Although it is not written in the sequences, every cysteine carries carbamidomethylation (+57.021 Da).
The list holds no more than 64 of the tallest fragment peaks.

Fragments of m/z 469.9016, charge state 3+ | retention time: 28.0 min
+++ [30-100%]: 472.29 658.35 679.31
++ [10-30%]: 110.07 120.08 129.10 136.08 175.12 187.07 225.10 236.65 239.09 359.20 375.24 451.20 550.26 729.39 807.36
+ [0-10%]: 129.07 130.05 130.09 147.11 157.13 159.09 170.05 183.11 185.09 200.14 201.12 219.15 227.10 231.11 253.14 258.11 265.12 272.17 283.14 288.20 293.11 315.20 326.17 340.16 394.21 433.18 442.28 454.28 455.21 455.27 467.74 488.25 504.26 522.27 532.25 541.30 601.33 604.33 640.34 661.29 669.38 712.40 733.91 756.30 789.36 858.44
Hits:
1) HSPEVEAGEPSLR, 99%
PTMs: none; Chemical formula: C59H94N18O22; Calculated mass: 1406.6790 Da; Share of listed intensity explained: 65%; Bond coverage: 10 of 12; Source protein: SCL-interrupting locus protein (STIL, Q15468); Location: 474-486; Order not fixed by the main ion series: H1-S2, P3-E4
Fragment ions: 472.29 = y4; 658.35 = y6; 679.31 = b6; 451.20 = b4; 550.26 = b5; 729.39 = y7; 236.65 = y4++; 225.10 = b2; 175.12 = y1; 187.07 = int GE; 110.07 = imm(H); 375.24 = y3; 807.36 = b8; 532.25 = b5-H2O; 661.29 = b6-H2O; 201.12 = int SL; 601.33 = y5; 858.44 = y8; 326.17 = int PEV; 227.10 = int PE; 522.27 = a5; 789.36 = b8-H2O; 258.11 = int EAG; 129.07 = int AG; 433.18 = b4-H2O; 340.16 = b6++; 185.09 = int SP; 183.11 = int SL-H2O; 288.20 = y2; 640.34 = y6-H2O; 454.28 = y4-H2O

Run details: The sample was sourced from Homo sapiens. The peptides result from digestion with trypsin. The fragments were produced by HCD.